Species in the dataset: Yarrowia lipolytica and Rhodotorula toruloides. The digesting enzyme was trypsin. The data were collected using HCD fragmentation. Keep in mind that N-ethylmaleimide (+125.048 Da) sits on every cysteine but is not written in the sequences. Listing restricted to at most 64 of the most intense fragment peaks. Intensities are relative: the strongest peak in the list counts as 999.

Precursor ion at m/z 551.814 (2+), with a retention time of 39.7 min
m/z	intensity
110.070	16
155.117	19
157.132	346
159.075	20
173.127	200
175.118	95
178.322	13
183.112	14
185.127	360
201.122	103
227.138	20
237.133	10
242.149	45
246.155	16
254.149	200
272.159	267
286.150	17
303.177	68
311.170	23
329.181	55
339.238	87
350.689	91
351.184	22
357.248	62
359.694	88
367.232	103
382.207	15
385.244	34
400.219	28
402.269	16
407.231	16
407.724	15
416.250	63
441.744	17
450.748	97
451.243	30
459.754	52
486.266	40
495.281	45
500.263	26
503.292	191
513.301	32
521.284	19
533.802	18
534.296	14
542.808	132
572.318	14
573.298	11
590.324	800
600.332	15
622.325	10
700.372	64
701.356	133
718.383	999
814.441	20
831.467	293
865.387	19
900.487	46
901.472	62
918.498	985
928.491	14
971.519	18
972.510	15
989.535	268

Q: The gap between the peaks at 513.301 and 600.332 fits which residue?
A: The separation is 87.031, consistent with serine (S) at residue mass 87.032.

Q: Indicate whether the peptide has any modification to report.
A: No, none.

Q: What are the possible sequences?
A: {"LASLQSSLQR": "99%"}

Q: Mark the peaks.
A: a2 157.132; int AS 159.075; int SL-CO 173.127; y1 175.118; int SL-H2O 183.112; b2 185.127; int SL 201.122; int LQ 242.149; b3-H2O 254.149; b3 272.159; y2-NH3 286.150; y2 303.177; int SLQ-H2O 311.170; int SLQ 329.181; y6-H2O++ 350.689; y6-NH3++ 351.184; a4 357.248; y6++ 359.694; b4-H2O 367.232; b4 385.244; int ASLQ 400.219; y7-H2O++ 407.231; y7-NH3++ 407.724; y8-H2O++ 450.748; y8-NH3++ 451.243; y8++ 459.754; y4-NH3 486.266; y4 503.292; b5 513.301; precursor-H2O++ 542.808; y5-H2O 572.318; y5-NH3 573.298; y5 590.324; b6 600.332; y6-H2O 700.372; y6-NH3 701.356; y6 718.383; y7-NH3 814.441; y7 831.467; y8-H2O 900.487; y8-NH3 901.472; y8 918.498; y9-H2O 971.519; y9-NH3 972.510; y9 989.535